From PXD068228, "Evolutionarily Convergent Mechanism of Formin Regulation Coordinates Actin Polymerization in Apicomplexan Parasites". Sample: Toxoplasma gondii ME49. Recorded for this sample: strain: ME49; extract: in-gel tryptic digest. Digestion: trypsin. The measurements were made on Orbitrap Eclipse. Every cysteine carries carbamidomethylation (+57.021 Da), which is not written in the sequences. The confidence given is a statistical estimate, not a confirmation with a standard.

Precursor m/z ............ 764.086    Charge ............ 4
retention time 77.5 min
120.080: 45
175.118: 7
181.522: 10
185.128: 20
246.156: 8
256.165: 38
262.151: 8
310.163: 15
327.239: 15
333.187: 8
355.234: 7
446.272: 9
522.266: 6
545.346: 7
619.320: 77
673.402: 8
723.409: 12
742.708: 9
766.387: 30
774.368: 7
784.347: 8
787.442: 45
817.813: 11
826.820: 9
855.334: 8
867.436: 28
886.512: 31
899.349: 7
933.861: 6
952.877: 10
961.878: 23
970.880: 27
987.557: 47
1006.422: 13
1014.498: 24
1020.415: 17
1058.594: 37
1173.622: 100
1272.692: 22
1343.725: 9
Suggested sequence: EDTSQEDSHHADQTAGSSGVFTFPFEAR
Assignment confidence: fairly high
Mods: none; Elemental formula: C129H185N37O50; Calculated mass: 3052.3071 Da; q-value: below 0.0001; Protein match: Periodic tryptophan protein PWP2, putative (TGME49_295680, A0A125YFJ2); Residues: 83-110; Species: Toxoplasma gondii; Precursor neutral mass: 3052.315 Da; Order taken from the database: E1-A15, S17-G19, F25-E26
Annotation: 175.118 = y1 | 246.156 = y2 | 522.266 = y4 | 619.320 = y5 | 310.163 = y5²⁺ | 766.387 = y6 | 867.436 = y7 | 1014.498 = y8 | 826.820 = b15²⁺ | 855.334 = b16²⁺ | 970.880 = b19²⁺ | 1020.415 = b20²⁺ | 817.813 = b15-H2O²⁺ | 933.861 = b18-NH3²⁺ | 961.878 = b19-H2O²⁺ | 120.080 = immonium F